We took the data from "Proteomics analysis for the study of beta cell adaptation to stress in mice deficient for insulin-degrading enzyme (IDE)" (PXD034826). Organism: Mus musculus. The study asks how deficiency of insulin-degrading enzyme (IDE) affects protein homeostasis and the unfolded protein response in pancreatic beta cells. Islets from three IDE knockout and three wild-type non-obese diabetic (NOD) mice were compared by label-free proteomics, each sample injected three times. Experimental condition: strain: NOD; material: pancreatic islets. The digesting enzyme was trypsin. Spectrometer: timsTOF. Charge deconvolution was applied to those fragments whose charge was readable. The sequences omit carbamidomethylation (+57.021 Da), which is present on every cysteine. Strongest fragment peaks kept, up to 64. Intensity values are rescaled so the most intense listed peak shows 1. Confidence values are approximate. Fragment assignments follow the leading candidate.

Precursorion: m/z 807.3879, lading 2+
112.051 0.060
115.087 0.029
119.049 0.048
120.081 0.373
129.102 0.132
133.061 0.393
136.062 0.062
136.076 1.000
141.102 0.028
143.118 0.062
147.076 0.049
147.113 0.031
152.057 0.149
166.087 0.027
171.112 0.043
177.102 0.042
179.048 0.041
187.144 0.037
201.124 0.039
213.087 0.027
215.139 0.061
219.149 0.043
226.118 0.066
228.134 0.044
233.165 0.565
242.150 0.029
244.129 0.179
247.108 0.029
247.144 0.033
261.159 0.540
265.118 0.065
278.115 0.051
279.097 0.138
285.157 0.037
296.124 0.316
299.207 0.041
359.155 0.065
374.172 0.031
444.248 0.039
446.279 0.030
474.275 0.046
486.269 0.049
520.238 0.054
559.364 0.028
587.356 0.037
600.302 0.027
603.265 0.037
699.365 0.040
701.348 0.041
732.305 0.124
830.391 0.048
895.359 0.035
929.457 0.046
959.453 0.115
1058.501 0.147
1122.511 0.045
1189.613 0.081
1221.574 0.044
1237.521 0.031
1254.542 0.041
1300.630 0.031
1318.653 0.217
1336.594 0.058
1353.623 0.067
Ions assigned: 133.061 is y1+ +N | 296.124 is y2+ +Y | 1254.542 is y11+ | 1353.623 is y12+ +V | 261.159 is b2+ +IF | 474.275 is b5+ +VGG | 587.356 is b6+ +I | 1189.613 is b11+ | 1318.653 is b12+ +E | 278.115 is y2-H2O+ | 279.097 is y2-NH3+ | 1237.521 is y11-NH3+ | 1336.594 is y12-NH3+ | 1300.630 is b12-H2O+ | 233.165 is a2+ | 446.279 is a5+ | 559.364 is a6+ | 143.118 is internal GI-CO | 171.112 is internal GI | 219.149 is internal FV-CO | 228.134 is internal GGI | 247.144 is internal FV | 299.207 is internal GIK | 120.081 is imm. F | 136.076 is imm. Y
Potential peptides:
1. IFVGGIKEDTEEYN, 0.99
Modifications: none | Explained intensity: 66% | Precursor neutral mass: 1612.761 Da | Order taken from the database: I1-F2, K7-E11